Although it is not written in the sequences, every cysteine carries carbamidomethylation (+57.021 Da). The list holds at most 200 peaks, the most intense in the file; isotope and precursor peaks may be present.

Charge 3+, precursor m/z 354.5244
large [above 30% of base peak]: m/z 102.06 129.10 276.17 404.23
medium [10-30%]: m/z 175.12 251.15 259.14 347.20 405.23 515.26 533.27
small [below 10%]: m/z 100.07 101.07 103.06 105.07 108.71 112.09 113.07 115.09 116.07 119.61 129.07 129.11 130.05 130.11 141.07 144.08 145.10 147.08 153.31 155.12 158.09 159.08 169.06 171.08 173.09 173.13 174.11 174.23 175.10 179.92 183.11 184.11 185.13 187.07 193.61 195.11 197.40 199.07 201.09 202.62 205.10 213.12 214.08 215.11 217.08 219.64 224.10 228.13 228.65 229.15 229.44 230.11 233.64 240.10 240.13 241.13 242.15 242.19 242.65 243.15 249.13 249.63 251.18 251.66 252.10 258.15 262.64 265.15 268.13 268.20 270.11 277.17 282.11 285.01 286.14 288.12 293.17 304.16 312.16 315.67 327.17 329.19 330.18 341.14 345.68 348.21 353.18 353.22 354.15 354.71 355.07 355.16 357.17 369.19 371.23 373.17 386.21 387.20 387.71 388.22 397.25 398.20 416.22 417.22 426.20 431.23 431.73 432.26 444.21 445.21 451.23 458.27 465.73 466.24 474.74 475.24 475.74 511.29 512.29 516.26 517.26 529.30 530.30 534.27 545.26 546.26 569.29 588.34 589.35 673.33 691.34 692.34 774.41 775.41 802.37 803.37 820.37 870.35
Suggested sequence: LKESAEGATR 99%
Modifications: none
Molecular formula: C43H76N14O17
Theoretical neutral mass: 1060.5513 Da
Intensity explained: 64%
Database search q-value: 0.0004
From protein: Stress responsive A/B Barrel domain protein (C7S16_1021, A0AAW9D474)
Position in protein: 10-19
Observed mass: 1060.551 Da
Residues the ladder does not order: none
What each peak is:
m/z 175.12: y1
m/z 276.17: y2
m/z 347.20: y3
m/z 174.11: y3 2+
m/z 404.23: y4
m/z 202.62: y4 2+
m/z 533.27: y5
m/z 691.34: y7
m/z 820.37: y8
m/z 474.74: y9 2+
m/z 242.19: b2
m/z 371.23: b3
m/z 458.27: b4
m/z 529.30: b5
m/z 265.15: b5 2+
m/z 158.09: y1-NH3
m/z 259.14: y2-NH3
m/z 329.19: y3-H2O
m/z 330.18: y3-NH3
m/z 386.21: y4-H2O
m/z 387.20: y4-NH3
m/z 193.61: y4-H2O 2+
m/z 515.26: y5-H2O
m/z 673.33: y7-H2O
m/z 802.37: y8-H2O
m/z 465.73: y9-H2O 2+
m/z 511.29: b5-H2O
m/z 101.07: internal GA-CO
m/z 129.07: internal GA
m/z 141.07: internal SA-H2O
m/z 145.10: internal AT-CO
m/z 159.08: internal SA
m/z 169.06: internal EG-H2O
m/z 173.09: internal AT
m/z 187.07: internal EG
m/z 199.07: internal ES-H2O
m/z 201.09: internal AE
m/z 217.08: internal ES
m/z 230.11: internal GAT
m/z 270.11: internal ESA-H2O
m/z 288.12: internal ESA
m/z 416.22: internal KESA
m/z 102.06: Imm-E
m/z 112.09: Imm-R-NH3
m/z 129.11: Imm-R
m/z 103.06: Imm-E M+1
m/z 277.17: y2 M+1
m/z 348.21: y3 M+1
m/z 405.23: y4 M+1
m/z 417.22: internal KESA M+1
m/z 466.24: y9-H2O 2+ M+1
m/z 475.24: y9 2+ M+1
m/z 475.74: y9 2+ M+2
m/z 516.26: y5-H2O M+1
m/z 517.26: y5-H2O M+2
m/z 530.30: b5 M+1
m/z 534.27: y5 M+1
m/z 692.34: y7 M+1
m/z 803.37: y8-H2O M+1

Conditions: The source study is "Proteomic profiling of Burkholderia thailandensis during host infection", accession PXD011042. Species listed for the study: Homo sapiens and Burkholderia thailandensis. Sample details: extract: total lysate (input); fraction: gel band 10. The digestion used trypsin. Acquisition instrument: Q Exactive.